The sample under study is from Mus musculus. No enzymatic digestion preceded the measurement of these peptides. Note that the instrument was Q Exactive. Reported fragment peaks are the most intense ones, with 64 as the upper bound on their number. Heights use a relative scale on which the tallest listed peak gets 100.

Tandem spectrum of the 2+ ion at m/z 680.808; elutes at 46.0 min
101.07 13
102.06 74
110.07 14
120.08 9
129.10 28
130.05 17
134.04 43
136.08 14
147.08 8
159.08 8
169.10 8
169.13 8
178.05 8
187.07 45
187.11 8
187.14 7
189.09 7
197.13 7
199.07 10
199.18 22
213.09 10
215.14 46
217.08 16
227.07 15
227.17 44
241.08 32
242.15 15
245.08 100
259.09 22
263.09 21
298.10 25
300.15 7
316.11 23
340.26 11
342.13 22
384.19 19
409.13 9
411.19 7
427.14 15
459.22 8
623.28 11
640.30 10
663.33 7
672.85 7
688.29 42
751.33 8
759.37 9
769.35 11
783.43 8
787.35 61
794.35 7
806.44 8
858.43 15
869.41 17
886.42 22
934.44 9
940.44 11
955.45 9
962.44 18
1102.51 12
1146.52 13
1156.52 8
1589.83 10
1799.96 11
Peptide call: LLLQGEEEGEED 0.85
Modifications: none
Formula: C56H89N13O26
Calculated monoisotopic mass: 1359.6042 Da
Intensity explained: 33%
Backbone bonds with an ion: 5 of 11
Protein: Transcriptional activator protein Pur-alpha (Pura, P42669)
Protein's organism: Mus musculus
Precursor neutral mass: 1359.601 Da
Order taken from the database: Q4-E7, E8-E10
Fragment ions: [(101.07, "Imm-Q"), (102.06, "Imm-E"), (134.04, "y1+"), (199.18, "a2+"), (227.17, "b2+"), (245.08, "y2-H2O+"), (263.09, "y2+"), (298.10, "int(GEE-H2O)"), (316.11, "int(GEE)"), (340.26, "b3+"), (783.43, "b7+")]
Further peaks fit a co-eluting peptide: ETRDGEVVSEATQQQHEV [z=3] - y3+ 384.19, y5+ 640.30, b6+ 688.29, b7+ 787.35, y7+ 869.41, b8+ 886.42, y8+ 940.44, y10+ 1156.52